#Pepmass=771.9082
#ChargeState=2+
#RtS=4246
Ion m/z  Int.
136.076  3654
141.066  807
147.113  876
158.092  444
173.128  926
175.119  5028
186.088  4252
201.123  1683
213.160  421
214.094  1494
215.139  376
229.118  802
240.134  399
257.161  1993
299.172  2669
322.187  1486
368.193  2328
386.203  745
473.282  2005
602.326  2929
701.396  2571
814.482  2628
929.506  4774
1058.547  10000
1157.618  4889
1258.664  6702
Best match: GGAVTVEDLVEAGAVR [almost certain]
Mods: none | Elemental formula: C65H111N19O24 | Calculated monoisotopic mass: 1541.8049 Da | Error: -2.0 ppm | Intensity explained: 86% | Backbone bonds with an ion: 10 of 15 | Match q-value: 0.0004 | Measured neutral mass: 1541.802 Da | Residues whose order the peaks leave open: G1-A3, A12-V15
Marked peaks: a3 at 158.092 | internal-VT-CO at 173.128 | y1 at 175.119 | b3 at 186.088 | internal-VT at 201.123 | internal-LV at 213.160 | internal-VE at 229.118 | y2-NH3 at 257.161 | internal-AGAV at 299.172 | b5-H2O at 368.193 | b5 at 386.203 | y5 at 473.282 | y6 at 602.326 | y7 at 701.396 | y8 at 814.482 | y9 at 929.506 | y10 at 1058.547 | y11 at 1157.618 | y12 at 1258.664

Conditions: Recorded for this sample: organism: Homo sapiens (ancient); material: dental calculus; extract: demineralized, SP3 protein extraction. Peptides were produced with trypsin as the protease. MS instrument: Q Exactive.